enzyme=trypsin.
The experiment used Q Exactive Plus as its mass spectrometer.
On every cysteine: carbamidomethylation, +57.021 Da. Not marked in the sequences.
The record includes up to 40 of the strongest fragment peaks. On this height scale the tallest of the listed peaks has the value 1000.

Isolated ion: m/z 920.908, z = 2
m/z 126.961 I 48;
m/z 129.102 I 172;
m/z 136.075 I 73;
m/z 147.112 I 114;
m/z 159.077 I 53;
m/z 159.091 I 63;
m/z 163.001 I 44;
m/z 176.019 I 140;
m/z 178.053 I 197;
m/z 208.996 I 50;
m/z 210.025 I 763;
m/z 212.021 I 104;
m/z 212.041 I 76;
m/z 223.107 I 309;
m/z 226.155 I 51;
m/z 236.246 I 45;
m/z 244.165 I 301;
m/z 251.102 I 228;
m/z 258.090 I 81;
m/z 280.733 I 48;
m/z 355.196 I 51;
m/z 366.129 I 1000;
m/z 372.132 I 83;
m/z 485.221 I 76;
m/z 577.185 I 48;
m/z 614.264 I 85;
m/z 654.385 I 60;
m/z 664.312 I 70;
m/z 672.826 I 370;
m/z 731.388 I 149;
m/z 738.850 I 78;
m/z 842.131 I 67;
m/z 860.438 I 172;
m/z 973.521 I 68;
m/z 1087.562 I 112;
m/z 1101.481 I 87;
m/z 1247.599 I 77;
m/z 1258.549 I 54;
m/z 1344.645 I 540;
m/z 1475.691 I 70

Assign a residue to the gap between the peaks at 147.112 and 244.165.
Observed 97.053, residue mass 97.053, matched to proline (P).

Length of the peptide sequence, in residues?
16 residues long.

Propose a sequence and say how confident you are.
SYDMPCNIESASLEPK [firm, 99%]

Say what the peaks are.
[(129.102, "y1-H2O+"), (136.075, "immonium Y"), (147.112, "y1+"), (159.077, "int SA"), (223.107, "a2+"), (226.155, "y2-H2O+"), (244.165, "y2+"), (251.102, "b2+"), (258.090, "int PC"), (355.196, "y3-H2O+"), (366.129, "b3+"), (372.132, "int PCN"), (614.264, "int PCNIE"), (664.312, "y12-NH3++"), (672.826, "y12++"), (731.388, "y7+"), (860.438, "y8+"), (973.521, "y9+"), (1087.562, "y10+"), (1247.599, "y11+"), (1344.645, "y12+"), (1475.691, "y13+")]

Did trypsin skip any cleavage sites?
Zero.